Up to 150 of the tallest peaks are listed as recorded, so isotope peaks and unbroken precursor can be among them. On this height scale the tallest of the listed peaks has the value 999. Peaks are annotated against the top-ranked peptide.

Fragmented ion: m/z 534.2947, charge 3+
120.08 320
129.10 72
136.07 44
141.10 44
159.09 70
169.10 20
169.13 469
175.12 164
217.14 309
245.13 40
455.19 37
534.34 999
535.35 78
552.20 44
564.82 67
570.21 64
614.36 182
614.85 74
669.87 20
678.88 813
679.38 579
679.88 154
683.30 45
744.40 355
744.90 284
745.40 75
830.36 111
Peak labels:
mz,ion
175.12,y(1) +R
564.82,y(9) 2+
614.36,y(10) 2+ +V
678.88,y(11) 2+ +E
744.40,y(12) 2+ +M
245.13,b(2) +LM
669.87,y(11)-H2O 2+
217.14,a(2)
614.85,y(10) 2+ iso1
679.38,y(11) 2+ iso1
679.88,y(11) 2+ iso2
744.90,y(12) 2+ iso1
745.40,y(12) 2+ iso2
Assignment: LMEVIREELEAIR
Confidence: high
Elemental formula: C69H121N19O22S
Calculated monoisotopic mass: 1599.8654 Da
Share of listed intensity explained: 56%
Order taken from the database: I5-I12

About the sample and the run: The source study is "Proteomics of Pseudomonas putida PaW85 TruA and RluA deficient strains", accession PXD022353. The sample comes from Pseudomonas putida KT2440. Sample conditions: strain: PaW85 (KT2440 isogenic); material: whole cells; genotype: truA deletion; medium: M9 glucose + casamino acids; time: mid-log phase. Proteolysis was carried out with trypsin. Note that the instrument was LTQ Orbitrap XL.